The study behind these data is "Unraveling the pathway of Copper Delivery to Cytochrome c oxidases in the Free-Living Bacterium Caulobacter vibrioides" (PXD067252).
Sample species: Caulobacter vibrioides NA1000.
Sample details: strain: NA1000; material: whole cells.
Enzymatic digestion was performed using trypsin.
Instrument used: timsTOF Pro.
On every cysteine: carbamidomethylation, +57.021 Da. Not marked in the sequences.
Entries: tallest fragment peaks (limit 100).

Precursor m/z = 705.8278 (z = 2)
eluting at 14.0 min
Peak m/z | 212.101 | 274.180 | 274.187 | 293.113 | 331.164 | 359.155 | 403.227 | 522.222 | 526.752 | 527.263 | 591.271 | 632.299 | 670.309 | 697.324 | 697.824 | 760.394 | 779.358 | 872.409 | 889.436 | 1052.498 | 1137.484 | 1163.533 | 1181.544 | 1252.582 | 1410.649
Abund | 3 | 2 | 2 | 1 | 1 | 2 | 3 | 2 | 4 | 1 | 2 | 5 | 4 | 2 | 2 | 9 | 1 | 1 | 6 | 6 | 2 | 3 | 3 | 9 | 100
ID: ASAEYEKNDEVR
How sure: firm
Molecular formula: C58H91N17O24
Theoretical neutral mass: 1409.6423 Da
Precursor error: -0.9 ppm
Bond coverage: 9 of 11
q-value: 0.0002
Source protein: TonB-dependent outer membrane receptor ChvT (chvT, A0A0H3CCA6)
Protein's organism: Caulobacter vibrioides
Termini: one end was not made by the enzyme
Ions assigned:
m/z 274.187: y2
m/z 403.227: y3
m/z 632.299: y5
m/z 760.394: y6
m/z 889.436: y7
m/z 1052.498: y8
m/z 526.752: y8 2+
m/z 1181.544: y9
m/z 591.271: y9 2+
m/z 1252.582: y10
m/z 670.309: y11 2+
m/z 359.155: b4
m/z 522.222: b5
m/z 779.358: b7
m/z 1137.484: b10
m/z 872.409: y7-NH3
m/z 1163.533: y9-H2O
m/z 212.101: b3-H2O
m/z 697.324: prec-NH3 2+
m/z 1410.649: prec
m/z 697.824: prec-NH3 2+ iso1